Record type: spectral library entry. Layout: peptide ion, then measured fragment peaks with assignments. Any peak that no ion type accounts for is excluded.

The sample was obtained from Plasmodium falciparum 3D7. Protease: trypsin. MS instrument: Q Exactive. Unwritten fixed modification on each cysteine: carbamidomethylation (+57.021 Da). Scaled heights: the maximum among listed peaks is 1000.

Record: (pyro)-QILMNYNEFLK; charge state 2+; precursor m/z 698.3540
[129.103,154] y1-H2O
[130.086,145] y1-NH3
[136.076,260] Imm-Y
[147.113,364] y1
[197.128,132] a2
[217.136,137] internal LM-CO
[245.132,148] internal LM
[278.114,107] internal NY
[338.209,973] b3
[359.174,140] internal LMN
[407.265,184] y3
[813.416,228] y6
[927.456,1000] y7
[1058.497,554] y8
Probability: 99%